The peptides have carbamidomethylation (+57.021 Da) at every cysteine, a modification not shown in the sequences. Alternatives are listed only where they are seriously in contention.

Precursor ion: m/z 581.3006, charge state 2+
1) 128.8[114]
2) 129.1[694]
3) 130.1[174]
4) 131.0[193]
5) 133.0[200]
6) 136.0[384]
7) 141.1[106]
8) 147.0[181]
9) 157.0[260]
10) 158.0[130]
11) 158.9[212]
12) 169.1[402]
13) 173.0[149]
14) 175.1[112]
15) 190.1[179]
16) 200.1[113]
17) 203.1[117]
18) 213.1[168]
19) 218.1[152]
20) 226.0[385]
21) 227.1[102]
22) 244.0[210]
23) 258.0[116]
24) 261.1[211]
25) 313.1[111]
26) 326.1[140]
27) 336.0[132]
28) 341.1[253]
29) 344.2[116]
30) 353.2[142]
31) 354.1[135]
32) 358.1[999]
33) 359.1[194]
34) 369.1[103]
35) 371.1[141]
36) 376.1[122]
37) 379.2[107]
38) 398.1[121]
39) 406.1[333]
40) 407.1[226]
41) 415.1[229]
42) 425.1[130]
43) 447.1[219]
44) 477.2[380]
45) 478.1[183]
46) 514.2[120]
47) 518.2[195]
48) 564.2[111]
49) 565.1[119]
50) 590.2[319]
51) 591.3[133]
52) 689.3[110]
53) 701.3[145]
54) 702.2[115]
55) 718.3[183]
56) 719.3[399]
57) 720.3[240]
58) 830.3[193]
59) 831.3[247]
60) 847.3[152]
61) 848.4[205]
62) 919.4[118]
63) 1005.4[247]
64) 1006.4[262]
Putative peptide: GVSAQELAGMAK
Conf.: firm, 99%
Not ruled out: none close
Monoisotopic mass: 1160.5860 Da
Precursor error: +0.6 ppm
Bond coverage: 9 of 11
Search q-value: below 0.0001
Stretches of unproven order: G1-V2, G9-M10
Peak identities: {"129.1": "a2", "719.3": "y7", "226.0": "b3-H2O", "477.2": "y5", "406.1": "y4", "590.2": "y6", "157.0": "b2", "1005.4": "y10", "720.3": "y7 M+1", "415.1": "a5 or y8-H2O 2+", "244.0": "b3", "830.3": "y8-NH3", "147.0": "y1", "218.1": "y2", "847.3": "y8", "701.3": "y7-H2O", "591.3": "y6 M+1", "425.1": "b5-H2O"}

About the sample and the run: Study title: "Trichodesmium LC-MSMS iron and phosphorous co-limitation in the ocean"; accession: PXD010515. The sample was taken from Trichodesmium erythraeum IMS101. The sample: strain: IMS101. Cleaved with trypsin. The experiment used Orbitrap Fusion as its mass spectrometer. Fragment m/z values are accurate only to about 0.5.